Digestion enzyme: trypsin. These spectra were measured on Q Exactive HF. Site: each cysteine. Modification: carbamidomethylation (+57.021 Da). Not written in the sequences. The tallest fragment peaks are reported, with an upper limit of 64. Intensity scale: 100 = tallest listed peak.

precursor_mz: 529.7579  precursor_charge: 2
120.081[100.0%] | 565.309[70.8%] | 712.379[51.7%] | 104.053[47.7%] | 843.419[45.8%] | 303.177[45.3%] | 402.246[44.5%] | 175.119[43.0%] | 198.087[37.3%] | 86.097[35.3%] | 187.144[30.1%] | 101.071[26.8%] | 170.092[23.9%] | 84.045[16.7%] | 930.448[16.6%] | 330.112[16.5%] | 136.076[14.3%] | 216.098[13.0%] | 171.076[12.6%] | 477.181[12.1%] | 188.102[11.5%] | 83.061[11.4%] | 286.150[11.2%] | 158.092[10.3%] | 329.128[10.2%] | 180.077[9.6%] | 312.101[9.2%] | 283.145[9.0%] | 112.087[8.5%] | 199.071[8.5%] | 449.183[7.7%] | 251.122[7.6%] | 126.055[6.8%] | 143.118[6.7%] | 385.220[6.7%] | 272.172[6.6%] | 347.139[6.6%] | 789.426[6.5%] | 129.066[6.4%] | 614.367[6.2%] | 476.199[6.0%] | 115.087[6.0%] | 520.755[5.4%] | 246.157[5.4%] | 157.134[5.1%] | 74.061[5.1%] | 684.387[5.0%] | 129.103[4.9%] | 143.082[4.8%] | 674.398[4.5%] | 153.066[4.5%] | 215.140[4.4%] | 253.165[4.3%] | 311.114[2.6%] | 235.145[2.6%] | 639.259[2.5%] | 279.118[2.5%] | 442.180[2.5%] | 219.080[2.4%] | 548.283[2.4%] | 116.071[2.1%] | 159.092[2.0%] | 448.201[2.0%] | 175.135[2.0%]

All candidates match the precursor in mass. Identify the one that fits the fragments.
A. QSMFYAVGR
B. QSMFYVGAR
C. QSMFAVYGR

Answer: B
The number of matched b and y ions is 8 for A, 10 for B and 7 for C.

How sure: very high, 99%
Marked peaks: 120.081 = immonium F; 565.309 = y5; 712.379 = y6; 104.053 = immonium M; 843.419 = y7; 303.177 = y3; 402.246 = y4; 175.119 = y1; 198.087 = b2-H2O; 101.071 = a1; 84.045 = immonium Q-NH3; 930.448 = y8; 330.112 = b3-NH3; 136.076 = immonium Y; 216.098 = b2; 477.181 = b4-NH3; 188.102 = a2; 286.150 = y3-NH3; 158.092 = y1-NH3; 329.128 = b3-H2O; 112.087 = immonium R-NH3; 199.071 = b2-NH3; 251.122 = internal MF-CO; 385.220 = y4-NH3; 347.139 = b3; 129.066 = internal GA; 476.199 = b4-H2O; 520.755 = precursor-H2O^2; 246.157 = y2; 639.259 = b5-H2O; 279.118 = internal MF; 442.180 = internal MFY; 219.080 = internal SM; 548.283 = y5-NH3